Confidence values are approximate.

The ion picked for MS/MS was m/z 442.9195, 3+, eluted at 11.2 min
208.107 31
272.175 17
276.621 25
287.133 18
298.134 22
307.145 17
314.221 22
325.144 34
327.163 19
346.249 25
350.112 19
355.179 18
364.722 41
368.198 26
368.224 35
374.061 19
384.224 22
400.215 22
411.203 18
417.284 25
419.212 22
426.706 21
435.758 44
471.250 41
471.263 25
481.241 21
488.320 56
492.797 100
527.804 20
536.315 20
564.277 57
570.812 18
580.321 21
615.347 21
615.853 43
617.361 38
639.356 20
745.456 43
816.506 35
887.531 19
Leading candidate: PASSPAAKEAAKAK
Conf.: 99%
Elemental formula: C57H99N17O19; Calculated mass: 1325.7303 Da; Precursor mass error: +4.8 ppm; Bond coverage: 10 of 13; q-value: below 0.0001; Protein match: DUF883 domain-containing protein (CCNA_03674, A0A0H3CC69); Protein's organism: Caulobacter vibrioides; Observed mass: 1325.737 Da
Assigned peaks: 346.249 [y3]; 364.722 [y7-NH3 2+]; 417.284 [y4]; 435.758 [y9-NH3 2+]; 488.320 [y5]; 492.797 [y10 2+]; 527.804 [y11-NH3 2+]; 536.315 [y11 2+]; 564.277 [b7-H2O]; 615.347 [y13 2+]; 617.361 [y6]; 745.456 [y7]; 816.506 [y8]; 887.531 [y9]

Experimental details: The biological source of the sample is Caulobacter vibrioides NA1000. Recorded for this sample: strain: NA1000; material: whole cells. The proteins underwent trypsin digestion. What were the spectra measured on? timsTOF Pro.